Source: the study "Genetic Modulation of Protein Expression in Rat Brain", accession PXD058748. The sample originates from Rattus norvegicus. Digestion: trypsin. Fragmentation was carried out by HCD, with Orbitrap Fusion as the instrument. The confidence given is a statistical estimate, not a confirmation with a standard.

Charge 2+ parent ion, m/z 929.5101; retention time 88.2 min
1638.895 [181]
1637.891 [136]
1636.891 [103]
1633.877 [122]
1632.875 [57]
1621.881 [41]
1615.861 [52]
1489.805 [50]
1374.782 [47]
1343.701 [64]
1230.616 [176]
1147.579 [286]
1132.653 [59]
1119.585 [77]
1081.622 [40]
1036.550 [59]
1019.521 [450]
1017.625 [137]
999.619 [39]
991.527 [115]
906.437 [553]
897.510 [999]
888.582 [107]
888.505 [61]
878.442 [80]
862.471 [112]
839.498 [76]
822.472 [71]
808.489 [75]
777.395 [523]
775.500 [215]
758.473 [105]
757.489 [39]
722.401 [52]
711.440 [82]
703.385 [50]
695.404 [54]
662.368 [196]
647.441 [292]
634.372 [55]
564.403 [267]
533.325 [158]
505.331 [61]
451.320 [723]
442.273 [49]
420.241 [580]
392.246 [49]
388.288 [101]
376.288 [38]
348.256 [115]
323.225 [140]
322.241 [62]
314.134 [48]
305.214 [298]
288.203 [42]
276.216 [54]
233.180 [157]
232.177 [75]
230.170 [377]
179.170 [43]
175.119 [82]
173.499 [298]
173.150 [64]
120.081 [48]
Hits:
* (tmtpro)-DLEDEIQM(ox)LK(tmtpro) (99%)
PTMs: a TMTpro tag on the N-terminus, oxidation on M8 and a TMTpro tag on K10; Matched intensity: 68%; Bond coverage: 9 of 9; Order not shown by the fragments: none
What each peak is:
1638.895 [181] [n/a]
1637.891 [136] [n/a]
1636.891 [103] [n/a]
1633.877 [122] [n/a]
1632.875 [57] [n/a]
1621.881 [41] [n/a]
1615.861 [52] [n/a]
1489.805 [50] [n/a]
1374.782 [47] [y9-CH4SO]
1343.701 [64] [b9-CH4SO]
1230.616 [176] [b8-CH4SO]
1147.579 [286] [b7]
1132.653 [59] [y7-CH4SO]
1119.585 [77] [a7]
1081.622 [40] [y6]
1036.550 [59] [n/a]
1019.521 [450] [b6]
1017.625 [137] [y6-CH4SO]
999.619 [39] [n/a]
991.527 [115] [a6]
906.437 [553] [b5]
897.510 [999] [p-CH4SO++]
888.582 [107] [y5-CH4SO]
888.505 [61] [n/a]
878.442 [80] [a5]
862.471 [112] [n/a]
839.498 [76] [y4]
822.472 [71] [y4-NH3]
808.489 [75] [n/a]
777.395 [523] [b4]
775.500 [215] [y4-CH4SO]
758.473 [105] [n/a]
757.489 [39] [n/a]
722.401 [52] [n/a]
711.440 [82] [y3]
703.385 [50] [n/a]
695.404 [54] [n/a]
662.368 [196] [b3]
647.441 [292] [y3-CH4SO]
634.372 [55] [a3]
564.403 [267] [y2]
533.325 [158] [b2]
505.331 [61] [a2]
451.320 [723] [y1]
442.273 [49] [n/a]
420.241 [580] [b1]
392.246 [49] [a1]
388.288 [101] [n/a]
376.288 [38] [n/a]
348.256 [115] [n/a]
323.225 [140] [n/a]
322.241 [62] [n/a]
314.134 [48] [n/a]
305.214 [298] [whole tag]
288.203 [42] [n/a]
276.216 [54] [n/a]
233.180 [157] [n/a]
232.177 [75] [n/a]
230.170 [377] [n/a]
179.170 [43] [n/a]
175.119 [82] [n/a]
173.499 [298] [n/a]
173.150 [64] [n/a]
120.081 [48] [n/a]